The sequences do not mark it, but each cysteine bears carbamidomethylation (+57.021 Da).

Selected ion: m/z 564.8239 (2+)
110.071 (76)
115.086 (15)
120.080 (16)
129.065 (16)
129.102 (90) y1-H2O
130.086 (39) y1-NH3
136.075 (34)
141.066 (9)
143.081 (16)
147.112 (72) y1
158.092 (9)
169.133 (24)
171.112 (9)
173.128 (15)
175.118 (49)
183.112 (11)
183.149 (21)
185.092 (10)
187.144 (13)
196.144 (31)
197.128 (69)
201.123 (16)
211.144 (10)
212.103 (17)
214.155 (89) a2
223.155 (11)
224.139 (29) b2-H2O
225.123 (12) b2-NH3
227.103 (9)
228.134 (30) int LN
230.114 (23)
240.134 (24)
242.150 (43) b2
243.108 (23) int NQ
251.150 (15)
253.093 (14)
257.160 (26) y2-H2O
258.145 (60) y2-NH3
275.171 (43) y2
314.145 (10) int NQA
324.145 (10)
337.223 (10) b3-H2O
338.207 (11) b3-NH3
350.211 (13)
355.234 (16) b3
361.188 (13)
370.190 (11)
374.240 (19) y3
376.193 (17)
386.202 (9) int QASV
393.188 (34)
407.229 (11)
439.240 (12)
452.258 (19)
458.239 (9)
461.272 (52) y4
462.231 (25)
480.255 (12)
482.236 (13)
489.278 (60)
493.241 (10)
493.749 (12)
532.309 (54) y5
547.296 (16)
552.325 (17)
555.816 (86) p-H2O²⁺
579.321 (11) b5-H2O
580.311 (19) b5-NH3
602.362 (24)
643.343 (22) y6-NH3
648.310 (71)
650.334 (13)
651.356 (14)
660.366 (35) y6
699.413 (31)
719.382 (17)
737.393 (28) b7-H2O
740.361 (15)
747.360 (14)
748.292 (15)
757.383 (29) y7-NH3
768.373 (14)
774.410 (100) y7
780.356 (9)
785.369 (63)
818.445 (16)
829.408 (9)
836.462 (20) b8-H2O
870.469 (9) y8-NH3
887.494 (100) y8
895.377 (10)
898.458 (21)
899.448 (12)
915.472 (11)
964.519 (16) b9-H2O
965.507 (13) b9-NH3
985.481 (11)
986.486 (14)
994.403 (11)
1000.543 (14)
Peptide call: QLLNQASVQK
Match confidence: 99%
Molecular formula: C48H85N15O16 | Mass error: +3.0 ppm | Share of listed intensity explained: 48% | Backbone bonds with an ion: 8 of 9 | Source protein: DnaJ homolog subfamily B member 11 (DNAJB11, A0A6J2CAB1)

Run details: Taxon: Zalophus californianus. Conditions of this sample: material: cerebrospinal fluid; setting: stranded animals in rehabilitation, collected post-mortem. Enzymatic digestion was performed using trypsin. Recorded on Orbitrap Fusion Lumos.